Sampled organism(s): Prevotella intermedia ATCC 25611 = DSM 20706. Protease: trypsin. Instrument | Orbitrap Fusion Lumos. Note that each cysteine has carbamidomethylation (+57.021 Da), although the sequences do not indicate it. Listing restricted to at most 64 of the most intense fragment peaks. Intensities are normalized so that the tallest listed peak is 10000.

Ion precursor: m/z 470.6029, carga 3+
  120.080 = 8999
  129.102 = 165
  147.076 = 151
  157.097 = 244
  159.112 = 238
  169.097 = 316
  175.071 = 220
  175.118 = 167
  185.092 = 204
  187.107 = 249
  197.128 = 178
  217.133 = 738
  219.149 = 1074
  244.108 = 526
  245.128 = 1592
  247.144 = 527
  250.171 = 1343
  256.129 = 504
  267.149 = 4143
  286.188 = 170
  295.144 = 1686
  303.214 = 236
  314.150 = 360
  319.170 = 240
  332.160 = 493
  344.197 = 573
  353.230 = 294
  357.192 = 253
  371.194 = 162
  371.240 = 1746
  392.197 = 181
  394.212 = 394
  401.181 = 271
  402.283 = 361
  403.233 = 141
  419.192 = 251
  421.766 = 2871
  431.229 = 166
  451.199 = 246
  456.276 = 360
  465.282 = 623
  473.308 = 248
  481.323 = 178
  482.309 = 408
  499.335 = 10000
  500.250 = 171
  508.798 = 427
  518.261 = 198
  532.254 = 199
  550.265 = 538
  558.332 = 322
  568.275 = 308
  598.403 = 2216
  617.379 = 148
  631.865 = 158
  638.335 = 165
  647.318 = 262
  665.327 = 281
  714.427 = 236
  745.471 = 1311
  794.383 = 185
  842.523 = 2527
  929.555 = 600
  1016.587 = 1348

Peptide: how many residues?
Peptide length = 12 residues.

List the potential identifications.
FFVSSPFVPVRK
Assignment confidence: 99%

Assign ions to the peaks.
303.214 -> y_2, 402.283 -> y_3, 499.335 -> y_4, 250.171 -> y_4^2+, 598.403 -> y_5, 745.471 -> y_6, 842.523 -> y_7, 421.766 -> y_7^2+, 929.555 -> y_8, 465.282 -> y_8^2+, 1016.587 -> y_9, 508.798 -> y_9^2+, 558.332 -> y_10^2+, 631.865 -> y_11^2+, 295.144 -> b_2, 394.212 -> b_3, 568.275 -> b_5, 665.327 -> b_6, 129.102 -> y_1-18, 286.188 -> y_2-17, 481.323 -> y_4-18, 482.309 -> y_4-17, 456.276 -> y_8-18^2+, 550.265 -> b_5-18, 647.318 -> b_6-18, 794.383 -> b_7-18, 267.149 -> a_2, 147.076 -> int SS-28, 157.097 -> int SP-28, 159.112 -> int VS-28, 169.097 -> int VS-18, 175.071 -> int SS, 185.092 -> int SP, 187.107 -> int VS, 197.128 -> int VP, 217.133 -> int PF-28, 219.149 -> int FV-28, 245.128 -> int PF, 247.144 -> int FV, 314.150 -> int SPF-18, 332.160 -> int SPF, 344.197 -> int PFV, 353.230 -> int PVR, 371.194 -> int VSSP, 419.192 -> int SSPF, 431.229 -> int SPFV, 120.080 -> imm. F